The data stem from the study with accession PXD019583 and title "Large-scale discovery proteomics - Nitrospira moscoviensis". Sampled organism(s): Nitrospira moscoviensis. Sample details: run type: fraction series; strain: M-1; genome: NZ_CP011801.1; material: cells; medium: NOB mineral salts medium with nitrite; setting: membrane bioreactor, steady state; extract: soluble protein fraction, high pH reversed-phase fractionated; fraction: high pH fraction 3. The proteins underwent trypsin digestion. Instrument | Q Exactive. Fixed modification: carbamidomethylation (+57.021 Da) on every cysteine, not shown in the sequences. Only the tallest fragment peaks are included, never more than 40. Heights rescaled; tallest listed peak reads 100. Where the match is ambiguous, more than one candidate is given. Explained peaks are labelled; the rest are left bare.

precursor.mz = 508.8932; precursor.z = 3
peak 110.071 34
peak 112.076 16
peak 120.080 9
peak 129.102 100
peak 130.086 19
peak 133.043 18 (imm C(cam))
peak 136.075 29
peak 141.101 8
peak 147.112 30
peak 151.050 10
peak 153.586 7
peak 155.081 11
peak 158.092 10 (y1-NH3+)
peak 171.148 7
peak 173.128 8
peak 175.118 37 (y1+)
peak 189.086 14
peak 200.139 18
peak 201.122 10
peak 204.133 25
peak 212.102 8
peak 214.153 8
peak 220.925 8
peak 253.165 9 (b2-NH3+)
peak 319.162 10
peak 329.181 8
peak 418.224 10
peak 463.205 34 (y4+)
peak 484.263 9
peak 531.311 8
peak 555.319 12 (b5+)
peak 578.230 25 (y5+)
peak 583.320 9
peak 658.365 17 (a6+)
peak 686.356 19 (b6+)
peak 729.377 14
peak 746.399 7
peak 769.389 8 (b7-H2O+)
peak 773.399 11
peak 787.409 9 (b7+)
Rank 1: LRVEGMTCDGCAR
Certainty: almost certain, 99%
Modified residues: only the fixed ones
Molecular formula: C58H101N21O21S3
Theoretical neutral mass: 1523.6643 Da
Mass error: -4.3 ppm
Intensity explained: 30%
Bond coverage: 6 of 12
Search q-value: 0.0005
Residues whose order the peaks leave open: L1-G5, G10-A12